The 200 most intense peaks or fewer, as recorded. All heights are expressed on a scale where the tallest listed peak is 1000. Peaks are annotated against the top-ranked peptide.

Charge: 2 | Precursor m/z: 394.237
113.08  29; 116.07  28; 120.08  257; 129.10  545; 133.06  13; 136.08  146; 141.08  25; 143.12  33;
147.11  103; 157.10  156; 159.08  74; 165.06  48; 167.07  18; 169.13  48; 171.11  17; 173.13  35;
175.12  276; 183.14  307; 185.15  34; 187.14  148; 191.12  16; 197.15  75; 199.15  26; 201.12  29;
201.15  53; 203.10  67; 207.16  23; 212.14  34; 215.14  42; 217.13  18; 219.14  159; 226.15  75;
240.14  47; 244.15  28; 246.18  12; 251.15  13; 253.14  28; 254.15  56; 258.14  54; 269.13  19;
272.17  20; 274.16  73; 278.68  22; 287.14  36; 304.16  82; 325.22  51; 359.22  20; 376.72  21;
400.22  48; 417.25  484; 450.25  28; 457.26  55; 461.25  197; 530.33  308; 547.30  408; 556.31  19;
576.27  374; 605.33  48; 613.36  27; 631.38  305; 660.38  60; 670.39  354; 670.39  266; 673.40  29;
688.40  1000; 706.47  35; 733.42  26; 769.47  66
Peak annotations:
| m/z | ion |
|---|---|
| 175.12 | y1 |
| 304.16 | y2 |
| 417.25 | y3 |
| 530.33 | y4 |
| 631.38 | y5 |
| 688.40 | y6 |
| 258.14 | b3 |
| 613.36 | b6 |
| 287.14 | y2-NH3 |
| 400.22 | y3-NH3 |
| 670.39 | y6-H2O |
| 240.14 | b3-H2O |
| 129.10 | a2 |
| 215.14 | int. TI |
Best hit: VGTILER
Est. probability: 0.99
Modifications: none | Monoisotopic mass: 786.4600 Da | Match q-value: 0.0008 | Precursor neutral mass: 786.459 Da

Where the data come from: Digestion protease: trypsin.